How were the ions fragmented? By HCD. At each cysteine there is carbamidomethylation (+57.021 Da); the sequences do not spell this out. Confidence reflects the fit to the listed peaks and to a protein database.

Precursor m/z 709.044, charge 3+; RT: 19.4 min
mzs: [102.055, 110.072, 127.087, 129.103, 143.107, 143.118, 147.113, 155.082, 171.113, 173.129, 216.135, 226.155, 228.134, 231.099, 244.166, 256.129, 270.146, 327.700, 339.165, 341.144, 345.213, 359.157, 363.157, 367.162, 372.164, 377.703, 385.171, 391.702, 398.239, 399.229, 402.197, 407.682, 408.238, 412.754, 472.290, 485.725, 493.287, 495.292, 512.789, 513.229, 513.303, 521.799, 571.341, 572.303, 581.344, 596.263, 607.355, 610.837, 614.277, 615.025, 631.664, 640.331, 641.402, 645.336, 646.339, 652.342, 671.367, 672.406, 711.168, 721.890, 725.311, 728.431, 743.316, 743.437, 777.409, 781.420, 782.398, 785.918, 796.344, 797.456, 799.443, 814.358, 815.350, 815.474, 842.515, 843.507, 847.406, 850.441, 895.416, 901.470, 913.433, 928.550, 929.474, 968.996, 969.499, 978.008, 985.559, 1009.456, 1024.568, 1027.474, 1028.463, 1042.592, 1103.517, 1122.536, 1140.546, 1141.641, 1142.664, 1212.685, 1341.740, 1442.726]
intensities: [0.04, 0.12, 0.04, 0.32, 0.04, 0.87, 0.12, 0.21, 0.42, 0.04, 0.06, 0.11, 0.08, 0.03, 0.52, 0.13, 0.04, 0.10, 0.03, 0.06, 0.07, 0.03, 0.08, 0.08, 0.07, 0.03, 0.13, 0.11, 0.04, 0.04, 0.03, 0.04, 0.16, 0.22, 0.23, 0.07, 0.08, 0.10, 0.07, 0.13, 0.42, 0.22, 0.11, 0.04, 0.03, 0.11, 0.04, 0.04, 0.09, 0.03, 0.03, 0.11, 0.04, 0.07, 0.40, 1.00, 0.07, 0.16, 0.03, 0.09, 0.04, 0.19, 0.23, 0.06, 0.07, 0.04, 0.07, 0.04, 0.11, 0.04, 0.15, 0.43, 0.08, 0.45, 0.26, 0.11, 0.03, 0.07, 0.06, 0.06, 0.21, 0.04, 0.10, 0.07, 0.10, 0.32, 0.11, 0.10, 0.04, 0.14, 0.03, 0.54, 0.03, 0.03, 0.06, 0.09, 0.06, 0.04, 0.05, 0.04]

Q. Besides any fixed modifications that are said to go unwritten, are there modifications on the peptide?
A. Modifications to report: none.

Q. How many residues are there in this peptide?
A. Residue count: 22.

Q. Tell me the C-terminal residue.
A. Lysine (K).

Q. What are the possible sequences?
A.
1. AVPGTEQTEAVGGLSSKPATPK (confidence 0.99)

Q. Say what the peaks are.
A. y(1) (147.113), y(2) (244.166), y(3) (345.213), y(5) (513.303), y(6) (641.402), y(7) (728.431), y(8) (815.474), y(8)++ (408.238), y(9) (928.550), y(10) (985.559), y(10)++ (493.287), y(11) (1042.592), y(11)++ (521.799), y(12) (1141.641), y(12)++ (571.341), y(13) (1212.685), y(14) (1341.740), y(14)++ (671.367), y(15)++ (721.890), y(16)++ (785.918), y(17)++ (850.441), y(19)++ (929.474), y(20)++ (978.008), y(20)+++ (652.342), b(2) (171.113), b(9) (913.433), b(12) (1140.546), y(1)-H2O (129.103), y(2)-H2O (226.155), y(4)-H2O (398.239), y(4)-NH3 (399.229), y(5)-H2O (495.292), y(8)-H2O (797.456), y(11)-H2O (1024.568), y(11)-H2O++ (512.789), y(16)-NH3++ (777.409), y(20)-H2O++ (968.996), y(20)-NH3++ (969.499), b(9)-H2O (895.416), b(12)-H2O (1122.536), a(2) (143.118), int(PG-CO) (127.087), int(PG) (155.082), int(SK) (216.135), int(AVG) (228.134), int(TE) (231.099), int(PGT) (256.129), int(PAT) (270.146), int(TEQ-H2O) (341.144), int(TEQ) (359.157), int(PGTE) (385.171), int(PGTEQ) (513.229), int(PGTEQT) (614.277), imm E (102.055)